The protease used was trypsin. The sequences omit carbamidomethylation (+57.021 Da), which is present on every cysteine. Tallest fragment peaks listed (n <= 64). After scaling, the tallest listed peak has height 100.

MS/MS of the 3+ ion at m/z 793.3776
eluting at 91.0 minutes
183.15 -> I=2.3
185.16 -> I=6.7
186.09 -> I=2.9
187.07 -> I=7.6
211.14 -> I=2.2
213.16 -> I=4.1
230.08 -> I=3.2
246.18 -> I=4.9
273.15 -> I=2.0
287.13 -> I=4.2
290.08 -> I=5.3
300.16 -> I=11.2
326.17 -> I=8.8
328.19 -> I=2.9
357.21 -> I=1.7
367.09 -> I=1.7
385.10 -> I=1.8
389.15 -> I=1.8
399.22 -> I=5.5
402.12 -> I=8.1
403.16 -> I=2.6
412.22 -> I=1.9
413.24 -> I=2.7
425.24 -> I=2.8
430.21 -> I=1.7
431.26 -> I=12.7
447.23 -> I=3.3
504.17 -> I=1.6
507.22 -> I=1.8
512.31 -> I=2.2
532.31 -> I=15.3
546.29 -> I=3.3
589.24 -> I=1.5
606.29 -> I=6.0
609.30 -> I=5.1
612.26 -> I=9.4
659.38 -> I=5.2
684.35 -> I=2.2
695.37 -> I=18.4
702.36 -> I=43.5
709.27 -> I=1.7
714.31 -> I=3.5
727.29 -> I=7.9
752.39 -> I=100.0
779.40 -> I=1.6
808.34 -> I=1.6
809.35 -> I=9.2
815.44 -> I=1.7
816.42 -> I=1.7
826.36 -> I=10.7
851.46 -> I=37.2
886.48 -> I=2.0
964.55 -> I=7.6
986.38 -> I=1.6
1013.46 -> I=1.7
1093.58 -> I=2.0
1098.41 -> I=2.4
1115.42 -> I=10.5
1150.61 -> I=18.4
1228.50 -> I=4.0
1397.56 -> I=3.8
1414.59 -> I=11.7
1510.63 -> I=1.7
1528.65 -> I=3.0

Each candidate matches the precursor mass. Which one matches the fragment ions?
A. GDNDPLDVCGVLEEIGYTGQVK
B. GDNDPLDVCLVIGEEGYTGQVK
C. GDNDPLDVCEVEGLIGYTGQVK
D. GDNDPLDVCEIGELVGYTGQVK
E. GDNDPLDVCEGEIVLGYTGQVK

The peptide is GDNDPLDVCEIGELVGYTGQVK (D).

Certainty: 0.99
Fragment ions: internal-PL-CO 183.15, internal-LV-CO 185.16, internal-GQ 186.09, internal-GE 187.07, internal-PL 211.14, internal-LV 213.16, internal-DN 230.08, y2 246.18, internal-TGQ 287.13, internal-CE 290.08, internal-EIG 300.16, internal-DPL 326.17, internal-LDV 328.19, y3-NH3 357.21, b4-NH3 385.10, internal-VCE 389.15, internal-GELV 399.22, b4 402.12, internal-CEI 403.16, internal-IGEL 413.24, internal-PLDV 425.24, y4 431.26, internal-DVCE 504.17, y5 532.31, b6 612.26, y6 695.37, internal-PLDVCE 714.31, b7 727.29, y7 752.39, b8-H2O 808.34, b8 826.36, y8 851.46, y9 964.55, b9 986.38, y10 1093.58, b10-NH3 1098.41, b10 1115.42, y11 1150.61, b11 1228.50, b13-NH3 1397.56, b13 1414.59, b14-NH3 1510.63